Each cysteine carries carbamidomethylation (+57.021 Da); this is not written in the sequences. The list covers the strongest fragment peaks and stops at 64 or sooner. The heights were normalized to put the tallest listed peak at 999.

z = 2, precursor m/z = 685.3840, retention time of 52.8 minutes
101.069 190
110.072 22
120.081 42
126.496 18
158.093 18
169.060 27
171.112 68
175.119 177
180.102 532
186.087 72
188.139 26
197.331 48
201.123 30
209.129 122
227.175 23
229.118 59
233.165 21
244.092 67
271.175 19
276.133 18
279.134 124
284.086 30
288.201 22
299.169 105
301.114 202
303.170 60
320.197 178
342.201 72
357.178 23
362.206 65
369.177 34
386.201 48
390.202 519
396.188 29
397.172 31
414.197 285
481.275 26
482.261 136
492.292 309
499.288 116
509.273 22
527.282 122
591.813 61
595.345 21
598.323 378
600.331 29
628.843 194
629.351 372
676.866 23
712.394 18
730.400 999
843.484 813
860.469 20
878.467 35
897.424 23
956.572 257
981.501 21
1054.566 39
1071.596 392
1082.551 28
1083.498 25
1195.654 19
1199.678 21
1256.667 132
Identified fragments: 730.40 -> y6, 843.48 -> y7, 1071.60 -> y9, 598.32 -> b11++, 629.35 -> y5, 492.29 -> y4, 414.20 -> b4, 956.57 -> y8, 301.11 -> internal-GQD, 628.84 -> y11++, 175.12 -> y1, 1256.67 -> y11, 527.28 -> b5, 499.29 -> a5, 299.17 -> b3, 186.09 -> internal-GQ, 342.20 -> internal-DLI, 171.11 -> b2, 244.09 -> internal-QD, 591.81 -> y10-NH3++, 229.12 -> internal-DL, 386.20 -> a4, 120.08 -> immonium F, 1054.57 -> y9-NH3, 878.47 -> b8, 397.17 -> b4-NH3, 201.12 -> internal-DL-CO, 396.19 -> b4-H2O, 600.33 -> y10++, 1082.55 -> b10, 357.18 -> internal-QDL, 676.87 -> p-NH3++, 227.18 -> internal-LI, 288.20 -> y2, 509.27 -> b5-H2O, 110.07 -> immonium H, 860.47 -> b8-H2O, 1195.65 -> b11, 271.18 -> a3, 158.09 -> y1-NH3, 712.39 -> y6-H2O
Proposed peptide: IGQDLITHGFLR
Probability: 0.99
Close rivals: none in contention
Mods: none
Chemical formula: C62H100N18O17
Bonds covered: 10 of 11
From protein: Rho-GTPase-activating protein 8 (SMACR_06590, A0A8S9A0T3)
Protein positions: 259-270
Protein's organism: Sordaria macrospora
Measured neutral mass: 1368.753 Da
Stretches of unproven order: G9-F10

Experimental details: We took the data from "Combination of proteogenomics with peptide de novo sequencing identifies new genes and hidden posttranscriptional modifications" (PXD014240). The sample derives from Sordaria macrospora. Experimental condition: strain: R19027 (wild type); genotype: wild type; genome: PRJNA391581; material: mycelium; time: 7 days; medium: BMM liquid medium; method: trypsin digestion, pH 8. The protease used was trypsin.